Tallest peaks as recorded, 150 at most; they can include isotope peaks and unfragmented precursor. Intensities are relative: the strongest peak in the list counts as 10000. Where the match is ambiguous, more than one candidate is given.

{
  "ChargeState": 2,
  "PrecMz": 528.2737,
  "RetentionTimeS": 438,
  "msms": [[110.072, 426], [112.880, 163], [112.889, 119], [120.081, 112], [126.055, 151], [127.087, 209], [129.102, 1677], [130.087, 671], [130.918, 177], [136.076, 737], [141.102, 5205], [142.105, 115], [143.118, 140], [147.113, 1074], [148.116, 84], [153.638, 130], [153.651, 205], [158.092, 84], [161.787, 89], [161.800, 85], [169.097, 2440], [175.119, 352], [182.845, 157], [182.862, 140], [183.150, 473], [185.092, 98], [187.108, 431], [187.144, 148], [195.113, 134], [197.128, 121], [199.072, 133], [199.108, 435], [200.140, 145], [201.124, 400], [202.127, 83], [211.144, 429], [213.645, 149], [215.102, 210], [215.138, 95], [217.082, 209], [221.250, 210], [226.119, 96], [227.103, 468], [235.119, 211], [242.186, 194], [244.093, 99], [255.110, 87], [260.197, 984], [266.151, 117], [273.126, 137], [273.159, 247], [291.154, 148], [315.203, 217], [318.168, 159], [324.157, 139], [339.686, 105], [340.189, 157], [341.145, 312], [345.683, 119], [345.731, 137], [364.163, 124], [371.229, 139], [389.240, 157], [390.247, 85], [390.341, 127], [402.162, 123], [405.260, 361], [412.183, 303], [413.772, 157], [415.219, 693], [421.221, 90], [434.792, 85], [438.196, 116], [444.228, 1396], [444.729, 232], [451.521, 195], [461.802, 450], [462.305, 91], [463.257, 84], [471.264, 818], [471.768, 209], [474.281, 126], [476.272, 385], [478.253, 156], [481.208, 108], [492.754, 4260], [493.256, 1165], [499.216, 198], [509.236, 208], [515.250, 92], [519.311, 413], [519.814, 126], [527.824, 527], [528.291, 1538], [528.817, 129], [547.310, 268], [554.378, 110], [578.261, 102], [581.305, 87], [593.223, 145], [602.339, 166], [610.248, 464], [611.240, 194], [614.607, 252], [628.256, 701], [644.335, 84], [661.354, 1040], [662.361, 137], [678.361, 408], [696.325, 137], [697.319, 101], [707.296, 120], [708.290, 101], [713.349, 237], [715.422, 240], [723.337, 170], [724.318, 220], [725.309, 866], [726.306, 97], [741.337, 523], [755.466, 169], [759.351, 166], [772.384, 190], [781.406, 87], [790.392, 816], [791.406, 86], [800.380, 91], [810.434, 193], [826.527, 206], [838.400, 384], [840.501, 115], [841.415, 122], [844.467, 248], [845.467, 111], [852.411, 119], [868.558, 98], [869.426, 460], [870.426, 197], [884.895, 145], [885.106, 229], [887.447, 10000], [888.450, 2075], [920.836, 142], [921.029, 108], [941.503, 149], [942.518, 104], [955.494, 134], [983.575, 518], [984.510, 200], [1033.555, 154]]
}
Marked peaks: 887.447 y8, 141.102 a2, 492.754 y9++, 169.097 b2, 888.450 y8 M+1, 129.102 y1-H2O, 444.228 y8++, 493.256 y9++ M+1, 147.113 y1, 661.354 y6, 260.197 y2, 790.392 y7, 628.256 internal PENASE, 130.087 y1-NH3, 227.103 internal PE, 199.108 internal PE-CO, 476.272 y4, 341.145 internal PEN, 412.183 internal PENA, 547.310 y5, 444.729 y8++ M+1, 217.082 internal SE, 509.236 b5, 499.216 internal PENAS, 242.186 y2-H2O, 772.384 y7-H2O, 389.240 y3, 324.157 internal PPE, 371.229 y3-H2O, 662.361 y6 M+1, 195.113 internal PP, 199.072 internal SE-H2O, 402.162 internal ENAS, 266.151 b3, 438.196 internal PPEN, 142.105 a2 M+1, 244.093 internal EN, 390.247 y3 M+1, 148.116 y1 M+1
ID: APPENASELK (0.99)
Mass error: +3.2 ppm
Explained intensity: 61%
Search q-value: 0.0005
Protein's organism: Saccharomyces cerevisiae
Cleavage: one end was not made by the enzyme
Order taken from the database: none

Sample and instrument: The analysed material came from Saccharomyces cerevisiae. The sample: material: affinity-purified protein complexes from cell lysate; medium: YPD rich medium; time: grown to OD600 1.0; extract: anti-FLAG or IgG bead affinity purification, on-bead trypsin digest. Cleavage enzyme: trypsin. Fragmentation was carried out by HCD, with Q Exactive HF as the instrument.